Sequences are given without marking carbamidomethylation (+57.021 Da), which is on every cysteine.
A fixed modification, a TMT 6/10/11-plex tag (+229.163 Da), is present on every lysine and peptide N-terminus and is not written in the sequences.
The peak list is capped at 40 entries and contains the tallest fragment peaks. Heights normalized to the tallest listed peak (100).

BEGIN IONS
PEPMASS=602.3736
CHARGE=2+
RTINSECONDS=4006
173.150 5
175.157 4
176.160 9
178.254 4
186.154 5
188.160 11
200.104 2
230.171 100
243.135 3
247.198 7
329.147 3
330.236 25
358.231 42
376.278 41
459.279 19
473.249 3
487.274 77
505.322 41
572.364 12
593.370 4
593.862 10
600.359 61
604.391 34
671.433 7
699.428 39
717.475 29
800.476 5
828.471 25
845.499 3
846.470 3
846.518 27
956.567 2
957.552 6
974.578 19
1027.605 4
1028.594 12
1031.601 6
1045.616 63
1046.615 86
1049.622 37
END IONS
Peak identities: 376.278: y1 +K, 505.322: y2 +E, 604.391: y3 +V, 717.475: y4 +L, 846.518: y5 +E, 459.279: y6 2+ +A, 358.231: b2 +GA, 487.274: b3 +E, 600.359: b4 +L, 699.428: b5 +V, 828.471: b6 +E, 330.236: a2, 572.364: a4, 671.433: a5, 800.476: a6, 593.370: prec-H2O 2+, 593.862: prec-NH3 2+, 243.135: EL internal, 230.171: tag ion
Best match: GAELVEK (confidence 0.99)
Modified residues: only the fixed ones | Elemental formula: C48[13C]8H96N10[15N]2O16 | Calculated monoisotopic mass: 1202.7276 Da | Precursor error: +4.2 ppm | Explained intensity: 67% | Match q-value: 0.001 | Protein: Shikimate dehydrogenase (NADP(+)) (aroE, Q24UV9) | Protein's organism: Desulfitobacterium hafniense | Order not fixed by the main ion series: none

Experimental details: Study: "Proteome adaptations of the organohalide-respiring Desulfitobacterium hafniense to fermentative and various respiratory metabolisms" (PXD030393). Taxonomy: Desulfitobacterium hafniense DCB-2. Recorded for this sample: strain: DCB-2; material: cells; extract: OFF-Gel peptide fraction; fraction: 02. Enzyme used for proteolysis: trypsin. Mass spectrometer: Orbitrap Fusion Lumos. Fragmentation method: HCD.